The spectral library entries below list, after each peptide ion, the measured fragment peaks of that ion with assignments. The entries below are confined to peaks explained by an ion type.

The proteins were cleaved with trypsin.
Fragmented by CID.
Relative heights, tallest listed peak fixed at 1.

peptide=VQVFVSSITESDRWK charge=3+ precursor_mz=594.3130
72.081; 1.000 immonium V | 84.080; 0.042 immonium K-NH3 |
86.095; 0.062 immonium L/I | 120.079; 0.147 immonium F |
157.059; 0.047 internal-SS-H2O | 159.089; 0.079 immonium W |
175.069; 0.068 internal-SS | 200.138; 0.189 a2+ |
211.107; 0.103 b2-NH3+ | 228.133; 0.642 b2+ |
247.142; 0.046 internal-VF | 327.201; 0.183 b3+ |
489.291; 0.113 y3+ | 604.800; 0.207 y10++ |
654.330; 0.029 y11++ | 727.868; 0.315 y12++ |
777.405; 0.307 y13++ | 820.398; 0.043 y6+ |
832.906; 0.032 y14-NH3++ | 841.426; 0.047 y14++ |
921.440; 0.062 y7+ | 1034.532; 0.034 y8+
Reliability: 99%